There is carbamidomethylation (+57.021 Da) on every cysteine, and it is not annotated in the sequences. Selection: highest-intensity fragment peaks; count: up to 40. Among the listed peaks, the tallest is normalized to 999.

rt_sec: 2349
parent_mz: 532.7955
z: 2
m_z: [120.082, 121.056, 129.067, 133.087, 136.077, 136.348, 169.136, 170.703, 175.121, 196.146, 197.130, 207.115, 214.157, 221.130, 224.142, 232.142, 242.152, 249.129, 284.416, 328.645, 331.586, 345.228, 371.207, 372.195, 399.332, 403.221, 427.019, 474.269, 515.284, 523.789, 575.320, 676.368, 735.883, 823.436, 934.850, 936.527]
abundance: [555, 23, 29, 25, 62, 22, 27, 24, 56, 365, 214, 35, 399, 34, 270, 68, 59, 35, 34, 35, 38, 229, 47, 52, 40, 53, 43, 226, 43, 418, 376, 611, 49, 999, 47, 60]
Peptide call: QLFTTELGR
Reliability: near certain, 99%
Other possibilities: none
PTMs: none | Mass error: +9.6 ppm | Share of listed intensity explained: 79%
Fragment matches:
823.44,y7
676.37,y6
120.08,immonium F
523.79,parent-H2O++
214.16,a2
575.32,y5
224.14,b2-H2O
345.23,y3
474.27,y4
232.14,y2
936.53,y8
242.15,b2
175.12,y1
403.22,y7-H2O++
372.20,b3-NH3
371.21,b3-H2O

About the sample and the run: This sample is of Homo sapiens origin. The method of fragmentation was HCD.